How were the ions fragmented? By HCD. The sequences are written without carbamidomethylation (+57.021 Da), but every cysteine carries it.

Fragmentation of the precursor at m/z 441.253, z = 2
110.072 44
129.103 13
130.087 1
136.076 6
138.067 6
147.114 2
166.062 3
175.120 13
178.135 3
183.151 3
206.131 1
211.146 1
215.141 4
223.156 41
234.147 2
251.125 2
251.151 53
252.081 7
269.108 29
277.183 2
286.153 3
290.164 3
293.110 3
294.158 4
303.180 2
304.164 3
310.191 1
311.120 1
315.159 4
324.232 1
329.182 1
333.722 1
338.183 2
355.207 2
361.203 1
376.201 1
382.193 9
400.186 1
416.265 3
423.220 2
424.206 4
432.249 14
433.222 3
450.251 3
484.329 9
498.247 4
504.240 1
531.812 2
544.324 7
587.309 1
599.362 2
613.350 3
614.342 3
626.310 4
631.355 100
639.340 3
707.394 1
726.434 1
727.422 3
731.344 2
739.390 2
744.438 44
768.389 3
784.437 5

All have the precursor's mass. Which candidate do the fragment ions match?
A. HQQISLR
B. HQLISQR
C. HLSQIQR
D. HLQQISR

Pick C, HLSQIQR.

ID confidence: near certain
Peak identities:
110.072 imm(H)
175.120 y1
223.156 a2
251.151 b2
286.153 y2-NH3
290.164 b5²⁺
303.180 y2
310.191 a3
329.182 internal-LSQ
338.183 b3
416.265 y3
432.249 precursor-H2O²⁺
544.324 y4
613.350 y5-H2O
631.355 y5
707.394 b6
726.434 y6-H2O
727.422 y6-NH3
744.438 y6